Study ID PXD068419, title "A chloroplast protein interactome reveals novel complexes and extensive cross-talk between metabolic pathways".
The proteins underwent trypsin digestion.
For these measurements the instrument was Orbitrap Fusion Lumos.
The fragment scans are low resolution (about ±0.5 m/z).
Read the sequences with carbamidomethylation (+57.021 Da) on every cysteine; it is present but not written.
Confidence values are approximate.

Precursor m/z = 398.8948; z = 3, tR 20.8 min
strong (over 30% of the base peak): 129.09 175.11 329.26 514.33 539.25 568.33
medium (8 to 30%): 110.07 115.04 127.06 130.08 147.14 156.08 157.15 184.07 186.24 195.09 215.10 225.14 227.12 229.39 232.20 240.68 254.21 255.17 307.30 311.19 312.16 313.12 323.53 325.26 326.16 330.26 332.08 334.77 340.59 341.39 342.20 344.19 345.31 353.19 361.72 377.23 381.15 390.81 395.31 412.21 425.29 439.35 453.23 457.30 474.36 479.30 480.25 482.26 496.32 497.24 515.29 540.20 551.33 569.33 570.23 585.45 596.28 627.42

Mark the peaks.
175.11 -> y1 +R, 329.26 -> y3 +GP, 457.30 -> y4 +K, 514.33 -> y5 +G, 627.42 -> y6 +L, 254.21 -> b2 +RP, 325.26 -> b3 +A, 568.33 -> b5 +QD, 341.39 -> b6++ +L, 157.15 -> y1-H2O, 311.19 -> y3-H2O, 312.16 -> y3-NH3, 439.35 -> y4-H2O, 129.09 -> a1, 515.29 -> y5 iso1, 569.33 -> b5 iso1

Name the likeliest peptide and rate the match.
RPAQDLGKGPR [firm, 99%]